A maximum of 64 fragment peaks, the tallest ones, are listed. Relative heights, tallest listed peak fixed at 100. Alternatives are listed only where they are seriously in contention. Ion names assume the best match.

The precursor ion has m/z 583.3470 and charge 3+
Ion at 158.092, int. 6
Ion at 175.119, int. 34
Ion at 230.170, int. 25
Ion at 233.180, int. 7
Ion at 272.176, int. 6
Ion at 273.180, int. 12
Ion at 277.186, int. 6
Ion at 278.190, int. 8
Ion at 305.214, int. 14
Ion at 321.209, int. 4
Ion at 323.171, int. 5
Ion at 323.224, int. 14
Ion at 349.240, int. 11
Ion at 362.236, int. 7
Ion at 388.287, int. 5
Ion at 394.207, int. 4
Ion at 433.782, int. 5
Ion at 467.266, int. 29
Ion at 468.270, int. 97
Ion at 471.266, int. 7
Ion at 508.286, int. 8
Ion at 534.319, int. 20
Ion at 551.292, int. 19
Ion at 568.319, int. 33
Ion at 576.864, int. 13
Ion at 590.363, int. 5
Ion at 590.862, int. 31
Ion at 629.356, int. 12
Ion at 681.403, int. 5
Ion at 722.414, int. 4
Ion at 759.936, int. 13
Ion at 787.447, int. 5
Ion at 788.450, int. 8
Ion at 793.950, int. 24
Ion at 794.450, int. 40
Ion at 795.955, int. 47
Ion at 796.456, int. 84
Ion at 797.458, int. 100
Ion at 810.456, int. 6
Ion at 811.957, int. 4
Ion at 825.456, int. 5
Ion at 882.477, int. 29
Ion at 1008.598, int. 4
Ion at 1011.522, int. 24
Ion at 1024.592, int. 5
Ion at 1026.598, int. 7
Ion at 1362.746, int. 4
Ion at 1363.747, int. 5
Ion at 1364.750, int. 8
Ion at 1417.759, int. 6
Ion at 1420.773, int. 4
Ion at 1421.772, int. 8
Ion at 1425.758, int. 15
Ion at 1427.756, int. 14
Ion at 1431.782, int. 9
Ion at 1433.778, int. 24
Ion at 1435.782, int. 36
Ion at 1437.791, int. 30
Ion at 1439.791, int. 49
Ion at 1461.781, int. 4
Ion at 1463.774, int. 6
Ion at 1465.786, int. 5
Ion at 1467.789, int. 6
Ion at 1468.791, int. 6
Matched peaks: 158.092: y1-NH3; 175.119: y1; 305.214: intact tag; 433.782: b2++; 471.266: y4; 534.319: b5++; 551.292: y5-NH3; 568.319: y5; 590.862: b6++; 681.403: y6; 825.456: y8; 882.477: y9; 1011.522: y10
Peptide call: [+304.2071]-K[+304.2071]EGGSLPPQAR
Chance of being right: 0.99
Calculated mass: 1747.0238 Da
Cleavages seen: 7 of 10
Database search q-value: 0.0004
Protein match: Basement membrane-specific heparan sulfate proteoglycan core protein (HSPG2, P98160)
Protein positions: 1991-2001
Protein's organism: Homo sapiens

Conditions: organism=Homo sapiens. The proteins had been digested by trypsin. MS2 spectra: HCD, acquired on Orbitrap Exploris 480.